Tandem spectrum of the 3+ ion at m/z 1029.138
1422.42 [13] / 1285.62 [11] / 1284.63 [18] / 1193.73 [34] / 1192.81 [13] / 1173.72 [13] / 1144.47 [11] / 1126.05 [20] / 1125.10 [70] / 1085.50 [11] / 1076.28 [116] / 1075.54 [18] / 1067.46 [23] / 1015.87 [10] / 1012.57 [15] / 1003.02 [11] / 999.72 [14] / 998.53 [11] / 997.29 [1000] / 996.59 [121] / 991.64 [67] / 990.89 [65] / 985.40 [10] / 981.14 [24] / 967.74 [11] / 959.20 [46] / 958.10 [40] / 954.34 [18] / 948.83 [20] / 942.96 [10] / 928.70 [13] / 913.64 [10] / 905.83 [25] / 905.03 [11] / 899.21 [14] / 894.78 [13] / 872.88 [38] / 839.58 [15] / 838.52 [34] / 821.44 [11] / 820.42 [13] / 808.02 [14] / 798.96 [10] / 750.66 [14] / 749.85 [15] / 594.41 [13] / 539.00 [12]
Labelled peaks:
838.52	b8
839.58	b8 iso1
958.10	y25+++
991.64	y26+++
996.59	precursor-H3PO4+++
997.29	b18++ or b19-H3PO4++
1076.28	y18++
Interpretation: LTASEQAHPQEPAES[Phospho]AHEPRLSAEYEK 0.65; else LTASEQAHPQEPAESAHEPRLS[Phospho]AEYEK 0.20
Same sequence; the site is what is uncertain.
Observed mass: 3084.392 Da

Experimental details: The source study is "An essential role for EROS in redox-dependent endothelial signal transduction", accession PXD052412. Sample: Homo sapiens. Sample conditions: strain: HUVEC; material: cells. Protease: trypsin. Peptides were fragmented with CID and the spectra were recorded on LTQ Orbitrap Elite. Fragments were measured at unit resolution, so match them within 0.5 m/z.